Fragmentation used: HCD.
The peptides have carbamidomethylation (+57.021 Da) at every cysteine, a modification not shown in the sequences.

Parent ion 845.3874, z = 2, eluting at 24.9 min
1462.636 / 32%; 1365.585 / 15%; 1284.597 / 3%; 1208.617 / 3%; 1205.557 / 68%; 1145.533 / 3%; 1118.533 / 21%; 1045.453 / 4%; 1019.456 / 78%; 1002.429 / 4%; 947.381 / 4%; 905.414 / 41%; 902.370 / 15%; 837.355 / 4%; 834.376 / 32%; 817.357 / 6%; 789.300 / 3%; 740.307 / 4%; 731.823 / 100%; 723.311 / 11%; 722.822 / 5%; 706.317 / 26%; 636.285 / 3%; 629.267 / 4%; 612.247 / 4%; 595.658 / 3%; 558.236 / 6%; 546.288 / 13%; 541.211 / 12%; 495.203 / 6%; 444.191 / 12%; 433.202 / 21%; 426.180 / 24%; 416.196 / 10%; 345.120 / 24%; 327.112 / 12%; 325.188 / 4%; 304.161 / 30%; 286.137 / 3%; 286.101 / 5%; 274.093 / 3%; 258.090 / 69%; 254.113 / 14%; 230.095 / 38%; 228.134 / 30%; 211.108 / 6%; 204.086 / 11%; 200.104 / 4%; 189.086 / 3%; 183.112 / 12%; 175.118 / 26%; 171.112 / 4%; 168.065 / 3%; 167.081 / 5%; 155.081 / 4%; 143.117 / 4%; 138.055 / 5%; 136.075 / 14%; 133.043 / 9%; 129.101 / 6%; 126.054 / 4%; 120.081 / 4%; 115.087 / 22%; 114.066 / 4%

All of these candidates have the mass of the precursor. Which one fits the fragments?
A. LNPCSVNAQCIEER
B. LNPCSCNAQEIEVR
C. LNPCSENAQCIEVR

A (LNPCSVNAQCIEER). b and y ions matched in the spectrum: 15 for A, 8 for B and 8 for C.

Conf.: high
Annotation: 731.823: y12^2, 1019.456: y8, 258.090: internal-PC, 1205.557: y10, 905.414: y7, 230.095: internal-PC-CO, 834.376: y6, 1462.636: y12, 228.134: b2, 304.161: y2, 706.317: y5, 175.118: y1, 345.120: internal-PCS, 433.202: y3, 1118.533: y9, 1365.585: y11, 546.288: y4, 444.191: internal-PCSV, 327.112: internal-PCS-H2O, 723.311: y12-NH3^2, 133.043: immonium C(cam), 817.357: y6-NH3, 558.236: internal-PCSVN, 211.108: b2-NH3, 722.822: y12-H2O^2, 1002.429: y8-NH3, 200.104: internal-AQ, 629.267: internal-PCSVNA, 325.188: b3